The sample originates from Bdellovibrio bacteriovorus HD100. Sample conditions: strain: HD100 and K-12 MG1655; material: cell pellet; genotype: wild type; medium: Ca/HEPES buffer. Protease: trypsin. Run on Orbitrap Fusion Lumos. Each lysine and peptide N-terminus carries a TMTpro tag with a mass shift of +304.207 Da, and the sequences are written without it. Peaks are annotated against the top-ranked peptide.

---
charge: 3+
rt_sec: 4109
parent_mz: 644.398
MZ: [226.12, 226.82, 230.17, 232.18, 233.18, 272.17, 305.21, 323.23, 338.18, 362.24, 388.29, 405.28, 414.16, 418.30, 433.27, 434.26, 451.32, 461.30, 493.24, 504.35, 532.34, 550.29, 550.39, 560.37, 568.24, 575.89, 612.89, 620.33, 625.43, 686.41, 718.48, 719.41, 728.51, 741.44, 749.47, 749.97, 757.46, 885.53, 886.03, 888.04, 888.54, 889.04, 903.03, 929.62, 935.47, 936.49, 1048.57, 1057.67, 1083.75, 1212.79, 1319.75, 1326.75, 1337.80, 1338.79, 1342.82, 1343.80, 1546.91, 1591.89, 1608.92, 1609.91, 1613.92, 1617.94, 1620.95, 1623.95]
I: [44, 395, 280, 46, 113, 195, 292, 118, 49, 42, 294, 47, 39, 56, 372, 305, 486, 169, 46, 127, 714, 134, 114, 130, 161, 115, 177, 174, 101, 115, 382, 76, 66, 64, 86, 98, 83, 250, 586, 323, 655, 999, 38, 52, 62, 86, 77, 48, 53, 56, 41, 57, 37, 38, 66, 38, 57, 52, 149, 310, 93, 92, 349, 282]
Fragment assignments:
y1	451.32
y4	1083.75
y5	1212.79
y7(2+)	749.47
b1	434.26
b2	620.33
b3	719.41
b5	935.47
b6	1048.57
tag ion	305.21
y7(2+) M+1	749.97
Ranked matches:
- EWVESLKK | 0.90
PTMs: only the fixed ones | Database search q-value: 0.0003 | Order taken from the database: none